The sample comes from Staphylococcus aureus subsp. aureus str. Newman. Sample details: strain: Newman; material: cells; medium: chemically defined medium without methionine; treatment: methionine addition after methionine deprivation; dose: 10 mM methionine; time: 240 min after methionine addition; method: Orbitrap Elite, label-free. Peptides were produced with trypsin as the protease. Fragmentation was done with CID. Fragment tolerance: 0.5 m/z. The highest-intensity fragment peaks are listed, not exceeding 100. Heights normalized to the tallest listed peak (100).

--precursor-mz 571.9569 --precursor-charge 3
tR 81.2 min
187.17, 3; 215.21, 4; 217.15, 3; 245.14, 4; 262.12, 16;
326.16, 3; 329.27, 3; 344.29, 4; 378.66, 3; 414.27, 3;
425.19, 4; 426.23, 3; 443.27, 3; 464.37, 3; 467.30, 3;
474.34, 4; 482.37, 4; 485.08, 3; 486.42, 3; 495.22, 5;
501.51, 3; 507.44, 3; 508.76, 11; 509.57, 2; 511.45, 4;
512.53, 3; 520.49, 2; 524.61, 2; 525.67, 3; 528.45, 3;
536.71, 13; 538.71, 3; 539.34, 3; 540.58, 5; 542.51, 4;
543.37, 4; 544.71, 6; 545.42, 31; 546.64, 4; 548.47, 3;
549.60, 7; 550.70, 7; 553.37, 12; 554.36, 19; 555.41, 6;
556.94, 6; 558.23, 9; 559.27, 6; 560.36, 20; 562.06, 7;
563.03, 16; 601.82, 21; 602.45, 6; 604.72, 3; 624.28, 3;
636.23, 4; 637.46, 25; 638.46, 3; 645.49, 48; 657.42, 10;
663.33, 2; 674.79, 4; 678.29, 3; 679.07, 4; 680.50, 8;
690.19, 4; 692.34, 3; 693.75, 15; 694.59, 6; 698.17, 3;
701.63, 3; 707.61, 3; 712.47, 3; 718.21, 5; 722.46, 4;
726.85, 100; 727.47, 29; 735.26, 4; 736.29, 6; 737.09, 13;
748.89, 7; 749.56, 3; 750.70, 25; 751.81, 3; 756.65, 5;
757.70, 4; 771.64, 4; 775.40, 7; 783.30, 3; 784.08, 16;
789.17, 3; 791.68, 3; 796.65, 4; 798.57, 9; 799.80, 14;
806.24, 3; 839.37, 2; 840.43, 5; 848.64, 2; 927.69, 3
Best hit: FNYSSVMEVPKID(cam)K, 0.50; alternatively FNYSSVMEVPKIDK(cam), 0.20
Same sequence; the site is what is uncertain.
Marked peaks (first sequence):
  726.85 y12(2+)
  645.49 y11(2+)
  601.82 y10(2+)
  560.36 y4
  784.08 y13(2+)
  262.12 b2
  508.76 y8(2+)
  657.42 y5
  558.23 y9(2+)
  425.19 b3